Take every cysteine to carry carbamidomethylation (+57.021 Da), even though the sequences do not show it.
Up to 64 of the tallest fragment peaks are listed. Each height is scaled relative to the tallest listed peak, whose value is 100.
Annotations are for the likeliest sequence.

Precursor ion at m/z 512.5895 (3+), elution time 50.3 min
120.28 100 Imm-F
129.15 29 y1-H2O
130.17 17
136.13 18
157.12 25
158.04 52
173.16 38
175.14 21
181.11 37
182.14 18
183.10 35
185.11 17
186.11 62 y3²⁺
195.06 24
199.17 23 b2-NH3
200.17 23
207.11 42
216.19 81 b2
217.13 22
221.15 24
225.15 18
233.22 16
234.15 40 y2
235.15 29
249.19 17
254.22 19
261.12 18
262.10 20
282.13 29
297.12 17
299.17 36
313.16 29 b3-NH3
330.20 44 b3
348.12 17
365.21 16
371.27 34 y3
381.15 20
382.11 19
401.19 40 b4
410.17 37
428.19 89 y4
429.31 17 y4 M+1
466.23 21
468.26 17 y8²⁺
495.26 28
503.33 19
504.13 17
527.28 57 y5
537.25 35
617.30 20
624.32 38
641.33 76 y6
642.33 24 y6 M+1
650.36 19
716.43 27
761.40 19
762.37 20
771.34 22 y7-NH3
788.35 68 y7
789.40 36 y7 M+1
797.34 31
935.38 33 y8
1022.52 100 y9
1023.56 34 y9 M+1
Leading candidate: SQNAISFFNVGHSK
Estimated confidence: firm
Molecular formula: C68H102N20O21 | Monoisotopic mass: 1534.7528 Da | Share of listed intensity explained: 50% | Bonds covered: 11 of 13 | Protein match: Oxysterol-binding protein-related protein 11 (OSBPL11, Q9BXB4) | Residues: 189-202 | Protein's organism: Homo sapiens | Precursor neutral mass: 1534.747 Da | Order taken from the database: S1-Q2, S13-K14

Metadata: The biological source of the sample is Homo sapiens. Sample conditions: run type: fraction series; strain: HCCLM3; material: cultured cells; health: hepatocellular carcinoma; medium: DMEM with 10% fetal bovine serum; extract: whole-cell lysate tryptic peptides, high-pH reversed-phase fractionated; fraction: 6. The digesting enzyme was trypsin. Run on Q Exactive HF, fragmented with HCD. Fragment masses are of low resolution, good to about 0.5 m/z.